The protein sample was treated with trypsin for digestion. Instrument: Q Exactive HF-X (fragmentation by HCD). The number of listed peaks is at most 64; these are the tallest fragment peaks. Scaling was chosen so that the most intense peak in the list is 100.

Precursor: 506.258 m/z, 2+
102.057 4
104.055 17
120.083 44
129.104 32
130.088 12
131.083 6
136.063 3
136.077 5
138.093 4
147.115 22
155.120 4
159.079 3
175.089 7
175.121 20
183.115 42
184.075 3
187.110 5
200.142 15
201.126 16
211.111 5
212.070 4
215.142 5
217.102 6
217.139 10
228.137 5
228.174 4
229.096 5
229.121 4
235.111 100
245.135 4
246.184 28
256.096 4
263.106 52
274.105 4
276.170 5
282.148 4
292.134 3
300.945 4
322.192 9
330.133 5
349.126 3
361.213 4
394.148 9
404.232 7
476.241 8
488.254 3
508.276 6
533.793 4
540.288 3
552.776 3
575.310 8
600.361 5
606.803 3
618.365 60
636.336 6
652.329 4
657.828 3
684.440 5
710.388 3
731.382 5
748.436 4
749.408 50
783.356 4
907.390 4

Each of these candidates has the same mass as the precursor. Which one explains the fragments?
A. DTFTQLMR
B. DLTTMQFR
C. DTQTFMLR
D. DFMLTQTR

DFMLTQTR, candidate D. Number of matched b and y ions: 1 for A, 3 for B, 1 for C and 7 for D.

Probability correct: 95%
Fragment ions: {"imm(M)": 104.055, "imm(F)": 120.083, "y1+": 175.121, "internal-LT": 215.142, "internal-ML-CO": 217.139, "a2+": 235.111, "internal-ML": 245.135, "b2+": 263.106, "y2+": 276.170, "b3+": 394.148, "y3+": 404.232, "y4-NH3+": 488.254, "y5-H2O+": 600.361, "y5+": 618.365, "y6+": 749.408}